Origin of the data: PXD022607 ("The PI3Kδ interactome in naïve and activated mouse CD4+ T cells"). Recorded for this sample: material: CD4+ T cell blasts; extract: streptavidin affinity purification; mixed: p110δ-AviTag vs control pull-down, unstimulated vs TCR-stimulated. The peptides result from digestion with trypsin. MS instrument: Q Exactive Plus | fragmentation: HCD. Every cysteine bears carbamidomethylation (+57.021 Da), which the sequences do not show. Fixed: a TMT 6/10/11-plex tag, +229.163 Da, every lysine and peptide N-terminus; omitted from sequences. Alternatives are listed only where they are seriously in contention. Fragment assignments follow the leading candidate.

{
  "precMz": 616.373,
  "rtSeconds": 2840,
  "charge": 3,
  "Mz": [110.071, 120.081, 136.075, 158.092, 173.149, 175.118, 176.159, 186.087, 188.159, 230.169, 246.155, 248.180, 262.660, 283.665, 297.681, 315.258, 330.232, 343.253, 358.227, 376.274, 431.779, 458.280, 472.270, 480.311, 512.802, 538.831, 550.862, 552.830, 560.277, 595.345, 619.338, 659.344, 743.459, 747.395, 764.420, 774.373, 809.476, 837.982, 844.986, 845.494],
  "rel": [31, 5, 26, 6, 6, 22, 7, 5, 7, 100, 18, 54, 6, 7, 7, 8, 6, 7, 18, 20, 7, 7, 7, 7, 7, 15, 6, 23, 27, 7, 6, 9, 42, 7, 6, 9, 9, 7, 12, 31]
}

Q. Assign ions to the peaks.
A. 376.274 is y1, 743.459 is y5, 550.862 is y6^2+, 358.227 is b1, 472.270 is b2, 619.338 is b3, 747.395 is b4, 552.830 is b5^2+, 330.232 is a1, 120.081 is imm. F, 230.169 is tag ion

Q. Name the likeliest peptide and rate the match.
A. QNFQKPGNVK - 0.99

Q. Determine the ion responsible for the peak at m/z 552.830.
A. You are looking at b5^2+ at m/z 552.830, which corresponds to the first 5 residues (QNFQK), charge 2+.

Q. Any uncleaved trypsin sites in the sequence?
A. Missed cleavages: none.